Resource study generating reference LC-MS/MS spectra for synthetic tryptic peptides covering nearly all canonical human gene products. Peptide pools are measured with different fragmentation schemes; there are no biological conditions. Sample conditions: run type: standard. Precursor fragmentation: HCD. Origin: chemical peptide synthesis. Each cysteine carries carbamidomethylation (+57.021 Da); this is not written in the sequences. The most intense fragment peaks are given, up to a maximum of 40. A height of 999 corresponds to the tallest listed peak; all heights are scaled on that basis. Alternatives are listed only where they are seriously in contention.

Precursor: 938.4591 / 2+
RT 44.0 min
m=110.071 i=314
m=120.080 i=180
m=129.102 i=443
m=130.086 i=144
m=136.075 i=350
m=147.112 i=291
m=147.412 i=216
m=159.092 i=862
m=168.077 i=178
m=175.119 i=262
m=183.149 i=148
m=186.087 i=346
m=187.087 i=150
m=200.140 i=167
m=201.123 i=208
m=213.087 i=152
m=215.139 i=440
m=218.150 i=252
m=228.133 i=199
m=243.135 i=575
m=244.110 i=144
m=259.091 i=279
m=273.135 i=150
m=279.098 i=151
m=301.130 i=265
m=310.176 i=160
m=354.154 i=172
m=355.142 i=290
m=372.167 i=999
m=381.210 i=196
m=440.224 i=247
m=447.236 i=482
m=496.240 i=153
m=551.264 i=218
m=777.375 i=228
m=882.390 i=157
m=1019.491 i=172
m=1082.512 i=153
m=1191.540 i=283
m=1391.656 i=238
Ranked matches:
  QGWITVGDLEGCIHYK (confident)
Modifications: only the fixed ones; Calculated mass: 1874.8985 Da; Precursor mass error: +2.7 ppm; Explained intensity: 72%; Neutral mass: 1874.904 Da
Labelled peaks:
147.112 → y1
310.176 → y2
447.236 → y3
777.375 → y6
1019.491 → y8
1191.540 → y10
1391.656 → y12
186.087 → b2
372.167 → b3
129.102 → y1-H2O
130.086 → y1-NH3
168.077 → b2-H2O
354.154 → b3-H2O
355.142 → b3-NH3
1082.512 → b10-NH3
201.123 → TV internal
215.139 → IT internal
243.135 → LE internal
244.110 → GW internal
273.135 → HY-CO internal
301.130 → HY internal
110.071 → imm H
136.075 → imm Y
159.092 → imm W